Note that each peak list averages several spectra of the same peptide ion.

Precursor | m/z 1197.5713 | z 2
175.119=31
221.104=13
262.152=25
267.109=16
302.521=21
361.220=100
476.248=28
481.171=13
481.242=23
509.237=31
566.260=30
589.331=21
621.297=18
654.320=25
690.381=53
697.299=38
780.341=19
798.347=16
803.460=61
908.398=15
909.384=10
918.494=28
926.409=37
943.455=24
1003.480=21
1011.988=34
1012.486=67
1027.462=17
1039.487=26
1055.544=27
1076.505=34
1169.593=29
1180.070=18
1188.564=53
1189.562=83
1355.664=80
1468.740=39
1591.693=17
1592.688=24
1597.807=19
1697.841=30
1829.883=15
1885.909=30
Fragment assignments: 175.119 -> y1 +R, 262.152 -> y2 +S, 361.220 -> y3 +V, 476.248 -> y4 +D, 589.331 -> y5 +L, 690.381 -> y6 +T, 803.460 -> y7 +I, 918.494 -> y8 +D, 1055.544 -> y9 +H, 1169.593 -> y10 +N, 1355.664 -> y12 +GE, 1468.740 -> y13 +L, 1697.841 -> y15 +TQ, 1885.909 -> y17 +GM, 943.455 -> y17(2+), 1011.988 -> y18(2+) +H, 1076.505 -> y19(2+) +E, 509.237 -> b4, 566.260 -> b5 +G, 697.299 -> b6 +M, 798.347 -> b7 +T, 926.409 -> b8 +Q, 1039.487 -> b9 +L, 1591.693 -> b14, 1003.480 -> y18-NH3(2+), 780.341 -> b7-H2O, 908.398 -> b8-H2O, 909.384 -> b8-NH3, 481.242 -> a4, 1188.564 -> p-H2O(2+), 267.109 -> internal EH, 1012.486 -> y18(2+) isotope, 1592.688 -> b14 isotope
ID: LEEHGMTQLGENHDITLDVSR - 0.99
PTMs: none
Calculated monoisotopic mass: 2393.1281 Da
Bond coverage: 18 of 20
Source protein: NADPH-dependent aldehyde reductase YqhD (yqhD, Q46856)
Protein's organism: Escherichia coli

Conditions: The sample was taken from Escherichia coli. Ion dissociation was performed by HCD.